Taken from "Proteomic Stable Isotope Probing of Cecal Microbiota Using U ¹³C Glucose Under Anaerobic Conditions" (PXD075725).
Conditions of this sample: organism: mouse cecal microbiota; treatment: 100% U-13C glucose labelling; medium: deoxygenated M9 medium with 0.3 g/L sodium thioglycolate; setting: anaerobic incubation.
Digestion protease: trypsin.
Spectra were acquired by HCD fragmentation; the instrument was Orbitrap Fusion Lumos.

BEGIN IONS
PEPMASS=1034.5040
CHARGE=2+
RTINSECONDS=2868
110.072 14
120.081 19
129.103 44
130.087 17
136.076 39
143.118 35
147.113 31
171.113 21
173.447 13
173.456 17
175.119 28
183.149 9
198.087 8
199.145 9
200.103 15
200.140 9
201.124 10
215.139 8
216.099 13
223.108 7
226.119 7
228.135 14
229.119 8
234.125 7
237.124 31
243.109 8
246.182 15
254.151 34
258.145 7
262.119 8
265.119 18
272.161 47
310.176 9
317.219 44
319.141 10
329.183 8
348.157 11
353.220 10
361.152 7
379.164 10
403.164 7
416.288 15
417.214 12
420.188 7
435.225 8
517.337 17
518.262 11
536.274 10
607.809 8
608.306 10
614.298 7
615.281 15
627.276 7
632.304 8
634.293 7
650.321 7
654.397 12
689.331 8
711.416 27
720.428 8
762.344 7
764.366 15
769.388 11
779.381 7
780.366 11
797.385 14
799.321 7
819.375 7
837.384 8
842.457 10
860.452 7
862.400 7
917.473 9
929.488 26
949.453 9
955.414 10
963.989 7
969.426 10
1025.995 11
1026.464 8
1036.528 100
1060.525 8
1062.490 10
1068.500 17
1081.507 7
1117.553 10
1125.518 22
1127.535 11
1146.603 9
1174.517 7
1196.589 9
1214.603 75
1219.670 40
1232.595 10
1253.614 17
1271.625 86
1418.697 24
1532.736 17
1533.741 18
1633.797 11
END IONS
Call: GITYTNFGPGMSMGHTVAVK (99%)
Precursor error: +0.8 ppm; Intensity explained: 64%; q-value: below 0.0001; Measured neutral mass: 2066.993 Da
Fragment assignments:
- imm H, 110.072
- imm F, 120.081
- y1-18, 129.103
- y1-17, 130.087
- imm Y, 136.076
- a2, 143.118
- y1, 147.113
- b2, 171.113
- int TN-18, 198.087
- int TV, 201.124
- int IT, 215.139
- int TN, 216.099
- int NF-28, 234.125
- int TY-28, 237.124
- y2, 246.182
- b3-18, 254.151
- int NF, 262.119
- int TY, 265.119
- b3, 272.161
- y3, 317.219
- int NFG, 319.141
- int YTN-18, 361.152
- int YTN, 379.164
- y4, 416.288
- b4-18, 417.214
- int TNFG, 420.188
- b4, 435.225
- y5, 517.337
- b5-18, 518.262
- b5, 536.274
- y12^2+, 607.809
- y12^2+ iso1, 608.306
- b6-18, 632.304
- b6, 650.321
- y6, 654.397
- y7, 711.416
- a7, 769.388
- b7-18, 779.381
- b7-17, 780.366
- b7, 797.385
- b8-17, 837.384
- y8, 842.457
- y9, 929.488
- y18^2+, 949.453
- precursor-17^2+, 1025.995
- y10, 1060.525
- y11, 1117.553
- y12-18, 1196.589
- y12, 1214.603
- y13-18, 1253.614
- y13, 1271.625
- y14, 1418.697
- y15, 1532.736
- y15 iso1, 1533.741
- y16, 1633.797